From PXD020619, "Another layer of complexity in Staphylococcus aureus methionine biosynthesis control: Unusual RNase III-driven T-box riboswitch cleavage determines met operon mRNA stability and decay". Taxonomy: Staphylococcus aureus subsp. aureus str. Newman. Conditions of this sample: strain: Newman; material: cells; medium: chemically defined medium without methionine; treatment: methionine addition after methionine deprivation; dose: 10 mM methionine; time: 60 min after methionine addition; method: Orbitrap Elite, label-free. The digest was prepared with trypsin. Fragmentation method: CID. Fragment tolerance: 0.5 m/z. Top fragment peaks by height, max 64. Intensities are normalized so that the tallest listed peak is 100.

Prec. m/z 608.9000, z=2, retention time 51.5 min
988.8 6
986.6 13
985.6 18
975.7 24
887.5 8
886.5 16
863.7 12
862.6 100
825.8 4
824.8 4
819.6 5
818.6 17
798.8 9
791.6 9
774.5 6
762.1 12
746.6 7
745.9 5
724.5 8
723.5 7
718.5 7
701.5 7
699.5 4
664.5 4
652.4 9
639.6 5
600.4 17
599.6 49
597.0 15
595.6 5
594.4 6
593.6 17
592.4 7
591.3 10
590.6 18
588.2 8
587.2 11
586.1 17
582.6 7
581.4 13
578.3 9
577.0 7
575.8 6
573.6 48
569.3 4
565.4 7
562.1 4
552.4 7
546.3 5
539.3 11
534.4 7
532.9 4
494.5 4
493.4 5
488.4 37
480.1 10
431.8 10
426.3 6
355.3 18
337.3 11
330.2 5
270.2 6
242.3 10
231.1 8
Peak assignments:
mz,ion
426.3,y3 +HNR
539.3,y4 +I
652.4,y5 +I
862.6,y7 +PI
431.8,y7++
975.7,y8 +L
488.4,y8++
552.4,y9++ +K
242.3,b2 +LK
355.3,b3 +L
565.4,b5 +PI
791.6,b7 +II
337.3,b3-H2O
774.5,b7-NH3
599.6,parent-H2O++
863.7,y7 isotope
Possible identities:
1. LKLPIIIHNR 99%
Modifications: none; Monoisotopic mass: 1215.7816 Da; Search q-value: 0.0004; Neutral mass: 1215.785 Da; Stretches of unproven order: P4-I5, H8-R10